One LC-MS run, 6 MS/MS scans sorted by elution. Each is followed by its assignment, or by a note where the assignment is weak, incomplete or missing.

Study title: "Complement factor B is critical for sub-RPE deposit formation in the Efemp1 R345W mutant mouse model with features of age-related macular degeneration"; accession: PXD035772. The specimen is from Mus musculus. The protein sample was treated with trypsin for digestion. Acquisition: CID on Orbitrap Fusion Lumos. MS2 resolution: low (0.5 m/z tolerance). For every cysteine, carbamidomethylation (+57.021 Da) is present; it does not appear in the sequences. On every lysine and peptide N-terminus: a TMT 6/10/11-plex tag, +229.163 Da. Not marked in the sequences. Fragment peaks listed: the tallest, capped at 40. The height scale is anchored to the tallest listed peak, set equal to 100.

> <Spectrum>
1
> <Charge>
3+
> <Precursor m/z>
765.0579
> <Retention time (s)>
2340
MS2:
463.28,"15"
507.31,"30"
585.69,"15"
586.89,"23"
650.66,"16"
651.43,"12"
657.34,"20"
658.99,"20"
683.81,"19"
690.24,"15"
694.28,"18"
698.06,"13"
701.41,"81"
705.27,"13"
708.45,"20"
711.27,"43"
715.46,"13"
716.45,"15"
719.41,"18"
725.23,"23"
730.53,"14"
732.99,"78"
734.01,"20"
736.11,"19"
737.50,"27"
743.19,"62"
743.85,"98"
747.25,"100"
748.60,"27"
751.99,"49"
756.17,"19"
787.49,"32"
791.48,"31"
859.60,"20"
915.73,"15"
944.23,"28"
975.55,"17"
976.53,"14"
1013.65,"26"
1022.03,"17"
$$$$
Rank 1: RQAEEAEEQSN(deam)TNLSK (probable, 90%)
Elemental formula: C88[13C]8H159N25[15N]2O37
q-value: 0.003
Protein: Myosin-2 (Myh2, G3UW82)
Fragment matches: y_2 (463.28) | b_8 2+ (586.89) | y_4 or y_10 2+ (690.24) | b_10 2+ (694.28) | b_11 2+ (751.99) | y_5 (791.48) | b_13 2+ (859.60) | y_7-H2O (975.55)

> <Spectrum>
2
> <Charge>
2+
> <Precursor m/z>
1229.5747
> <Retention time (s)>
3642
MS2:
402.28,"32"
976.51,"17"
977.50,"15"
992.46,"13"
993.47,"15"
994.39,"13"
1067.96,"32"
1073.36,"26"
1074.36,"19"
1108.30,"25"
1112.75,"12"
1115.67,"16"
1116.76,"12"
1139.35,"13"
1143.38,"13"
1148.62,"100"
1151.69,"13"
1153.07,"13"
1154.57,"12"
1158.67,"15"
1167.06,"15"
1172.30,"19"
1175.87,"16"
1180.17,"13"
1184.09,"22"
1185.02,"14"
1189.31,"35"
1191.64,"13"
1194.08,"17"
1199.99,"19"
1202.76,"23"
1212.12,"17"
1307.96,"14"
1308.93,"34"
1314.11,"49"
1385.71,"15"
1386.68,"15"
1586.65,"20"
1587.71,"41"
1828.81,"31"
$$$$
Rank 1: GDTGAP(ox)GAP(ox)GSQGAP(ox)GLQGMP(ox)GER (outside chance, 20%) / GDTGAP(ox)GAP(ox)GSQGAPGLQGM(ox)P(ox)GER (outside chance, 10%) / GDTGAP(ox)GAP(ox)GSQGAP(ox)GLQGM(ox)PGER (outside chance, 5%)
Too few site-determining ions to place the modification firmly.
Fragment matches (top candidate): b_2 (402.28) | y_10 (1073.36) | y_10 isotope (1074.36) | b_14 (1385.71) | b_14 isotope (1386.68) | y_16 (1586.65)

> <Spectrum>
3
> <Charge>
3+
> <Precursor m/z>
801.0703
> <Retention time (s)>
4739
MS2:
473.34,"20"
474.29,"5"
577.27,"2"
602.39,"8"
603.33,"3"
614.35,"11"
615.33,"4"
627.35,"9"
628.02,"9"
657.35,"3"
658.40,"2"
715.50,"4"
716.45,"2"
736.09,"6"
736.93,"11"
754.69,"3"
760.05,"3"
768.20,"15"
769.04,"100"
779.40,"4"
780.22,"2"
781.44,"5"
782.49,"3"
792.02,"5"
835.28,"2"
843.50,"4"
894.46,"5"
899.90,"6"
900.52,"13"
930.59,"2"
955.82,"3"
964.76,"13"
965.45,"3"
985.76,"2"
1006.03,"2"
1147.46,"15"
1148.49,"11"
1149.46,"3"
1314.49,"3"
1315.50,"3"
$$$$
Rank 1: QQQPCM(ox)EPPESQLEPK selected as M+1 (uncertain, 60%) / QQQP(ox)CMEPPESQLEPK selected as M+1 (outside chance, 25%)
Too few site-determining ions to place the modification firmly.
Fragment matches (top candidate): y_2 (473.34) | y_2 isotope (474.29) | y_3 (602.39) | y_3 isotope (603.33) | b_3 (614.35) | b_3 isotope (615.33) | y_9 2+ (627.35) | y_4 (715.50) | b_11 2+ (779.40) | b_13 2+ (899.90) | y_6 (930.59) | b_14 2+ (964.76) | b_7 (1147.46) | b_7 isotope (1148.49)

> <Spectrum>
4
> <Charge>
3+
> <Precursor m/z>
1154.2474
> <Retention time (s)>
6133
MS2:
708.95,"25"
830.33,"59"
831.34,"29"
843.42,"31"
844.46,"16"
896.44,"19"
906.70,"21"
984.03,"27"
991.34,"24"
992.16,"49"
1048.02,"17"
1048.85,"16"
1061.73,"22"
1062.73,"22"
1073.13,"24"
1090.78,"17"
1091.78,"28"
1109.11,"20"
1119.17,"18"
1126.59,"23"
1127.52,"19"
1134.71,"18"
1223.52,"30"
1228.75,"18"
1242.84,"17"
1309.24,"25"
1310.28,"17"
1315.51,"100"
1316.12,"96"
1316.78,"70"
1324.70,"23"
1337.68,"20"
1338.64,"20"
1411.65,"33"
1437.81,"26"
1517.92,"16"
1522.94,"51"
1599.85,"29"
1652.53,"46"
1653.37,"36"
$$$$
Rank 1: GEP(ox)GEDGKP(ox)GEQGPQGLGGPP(ox)GLP(ox)GSAGLP(ox)GR (outside chance, 30%)
Fragment matches: b_6 (830.33) | b_6 isotope (831.34) | y_9 (843.42) | y_9 isotope (844.46) | y_24 2+ (1109.11) | y_12 (1126.59) | y_12 isotope (1127.52) | y_13 (1223.52) | y_26 2+ (1316.12) | y_15 (1337.68) | y_15 isotope (1338.64) | y_30 2+ (1522.94)

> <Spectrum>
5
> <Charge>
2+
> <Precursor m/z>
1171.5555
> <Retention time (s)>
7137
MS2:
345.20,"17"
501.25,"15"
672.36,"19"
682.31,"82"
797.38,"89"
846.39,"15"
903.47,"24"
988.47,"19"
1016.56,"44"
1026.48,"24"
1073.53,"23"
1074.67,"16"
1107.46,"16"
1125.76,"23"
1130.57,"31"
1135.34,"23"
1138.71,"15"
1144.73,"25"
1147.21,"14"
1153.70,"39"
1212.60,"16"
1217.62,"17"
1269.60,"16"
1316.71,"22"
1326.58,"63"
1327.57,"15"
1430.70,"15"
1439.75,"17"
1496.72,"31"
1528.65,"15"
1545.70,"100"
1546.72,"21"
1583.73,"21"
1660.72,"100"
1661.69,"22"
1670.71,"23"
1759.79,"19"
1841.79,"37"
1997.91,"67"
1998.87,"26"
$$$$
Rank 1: N(deam)GVGNSSGLGGSVNDDVFSSSR (secure, 99%)
Elemental formula: C92[13C]4H153N28[15N]O39
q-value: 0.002
Protein: Desmoplakin (Dsp, E9Q557)
Fragment matches: b_1 (345.20) | b_3 (501.25) | b_5 (672.36) | y_6 (682.31) | y_7 (797.38) | b_7 (846.39) | b_8 (903.47) | a_9 (988.47) | b_9 (1016.56) | y_9 (1026.48) | b_10 (1073.53) | b_10 isotope (1074.67) | y_10-H2O (1107.46) | b_11 (1130.57) | y_11 (1212.60) | b_12 (1217.62) | y_12 (1269.60) | b_13 (1316.71) | y_13 (1326.58) | y_13 isotope (1327.57) | b_14 (1430.70) | y_14 (1439.75) | y_15 (1496.72) | b_15-NH3 (1528.65) | b_15 (1545.70) | b_15 isotope (1546.72) | y_16 (1583.73) | b_16 (1660.72) | b_16 isotope (1661.69) | y_17 (1670.71) | b_17 (1759.79) | y_19 (1841.79) | y_21 (1997.91) | y_21 isotope (1998.87)

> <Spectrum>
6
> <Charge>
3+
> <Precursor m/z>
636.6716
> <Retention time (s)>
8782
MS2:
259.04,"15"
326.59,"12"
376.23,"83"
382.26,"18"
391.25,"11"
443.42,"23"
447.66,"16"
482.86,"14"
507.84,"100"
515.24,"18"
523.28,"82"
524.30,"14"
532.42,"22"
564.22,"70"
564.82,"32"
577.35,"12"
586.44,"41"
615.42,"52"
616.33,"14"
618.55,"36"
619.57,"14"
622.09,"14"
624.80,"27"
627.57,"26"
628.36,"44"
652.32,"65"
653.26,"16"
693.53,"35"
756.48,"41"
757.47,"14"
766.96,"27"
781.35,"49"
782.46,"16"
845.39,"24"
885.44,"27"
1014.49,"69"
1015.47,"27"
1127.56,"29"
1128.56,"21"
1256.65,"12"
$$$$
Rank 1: N(deam)GLLQEELEEM(ox)K (probable, 95%)
Elemental formula: C76[13C]8H140N16[15N]2O29S
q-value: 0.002
Protein: Myosin, heavy polypeptide 13, skeletal muscle (Myh13, B1AR69)
Fragment matches: y_3 2+ (326.59) | y_1 (376.23) | y_4 2+ (391.25) | b_6 2+ (443.42) | y_5 2+ (447.66) | b_7 2+ (507.84) | b_3 (515.24) | y_2 (523.28) | y_2 isotope (524.30) | b_8 2+ (564.22) | b_4 (628.36) | y_3 (652.32) | y_3 isotope (653.26) | b_10 2+ (693.53) | b_5 (756.48) | b_5 isotope (757.47) | b_11 2+ (766.96) | y_4 (781.35) | b_6 (885.44) | b_7 (1014.49) | b_7 isotope (1015.47) | b_8 (1127.56) | b_8 isotope (1128.56) | b_9 (1256.65)